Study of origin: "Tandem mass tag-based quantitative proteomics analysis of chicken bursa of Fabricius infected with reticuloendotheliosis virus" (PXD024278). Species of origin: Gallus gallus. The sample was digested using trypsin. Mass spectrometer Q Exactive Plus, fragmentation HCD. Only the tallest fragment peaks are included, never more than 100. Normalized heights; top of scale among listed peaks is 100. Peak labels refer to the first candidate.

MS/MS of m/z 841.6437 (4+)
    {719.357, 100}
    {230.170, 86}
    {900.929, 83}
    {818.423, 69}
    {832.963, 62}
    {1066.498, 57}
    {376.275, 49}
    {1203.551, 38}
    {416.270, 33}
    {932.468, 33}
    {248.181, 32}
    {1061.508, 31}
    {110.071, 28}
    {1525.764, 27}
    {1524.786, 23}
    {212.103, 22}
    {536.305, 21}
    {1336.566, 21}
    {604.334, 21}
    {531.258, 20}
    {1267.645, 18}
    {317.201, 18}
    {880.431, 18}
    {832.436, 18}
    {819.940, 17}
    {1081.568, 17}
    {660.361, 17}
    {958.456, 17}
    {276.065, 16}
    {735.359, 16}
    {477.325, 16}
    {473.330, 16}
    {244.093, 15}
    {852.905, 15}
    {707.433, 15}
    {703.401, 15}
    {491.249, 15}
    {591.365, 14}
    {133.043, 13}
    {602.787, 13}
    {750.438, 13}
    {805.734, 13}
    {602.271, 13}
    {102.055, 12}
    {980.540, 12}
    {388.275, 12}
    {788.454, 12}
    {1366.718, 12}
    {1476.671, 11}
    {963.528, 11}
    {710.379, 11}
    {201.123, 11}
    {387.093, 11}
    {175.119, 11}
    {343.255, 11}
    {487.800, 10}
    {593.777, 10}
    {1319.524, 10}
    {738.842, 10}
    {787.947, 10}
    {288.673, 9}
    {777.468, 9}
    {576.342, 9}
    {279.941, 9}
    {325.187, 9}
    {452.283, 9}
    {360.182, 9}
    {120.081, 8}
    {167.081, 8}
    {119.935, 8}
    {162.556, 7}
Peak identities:
376.275	y1+ +K(+229.16)
477.325	y2+ +T
591.365	y3+ +N
880.431	y5+ +C(+57.02)E
1066.498	y7+ +GE
1203.551	y8+ +H
1476.671	y10+ +C(+57.02)L
738.842	y10++
900.929	y13++ +PNI
491.249	b2+ +(+229.16)-TC(+57.02)
604.334	b3+ +I
719.357	b4+ +D
818.423	b5+ +V
932.468	b6+ +N
1061.508	b7+ +E
1336.566	b9+ +C(+57.02)D
576.342	a3+
212.103	internal NP
244.093	internal NE
276.065	internal C(+57.02)D
325.187	internal LNP
735.359	internal PNIC(+57.02)LH
102.055	imm. E
110.071	imm. H
133.043	imm. C(cam)
230.170	tag ion
Candidate peptides:
1) (+229.16)-TC(+57.02)IDVNEC(+57.02)DLNPNIC(+57.02)LHGEC(+57.02)ENTK(+229.16) | 0.99
Modified residues: a TMT 6/10/11-plex tag on the N-terminus, carbamidomethylation on C2, carbamidomethylation on C8, carbamidomethylation on C15, carbamidomethylation on C20 and a TMT 6/10/11-plex tag on K24 | Precursor mass error: +1.5 ppm | Cleavages seen: 15 of 23 | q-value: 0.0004 | Protein match: Fibrillin 3 (FBN3, A0A8V1AI65) | Protein positions: 1022-1045 | Taxon: Gallus gallus | Observed mass: 3362.546 Da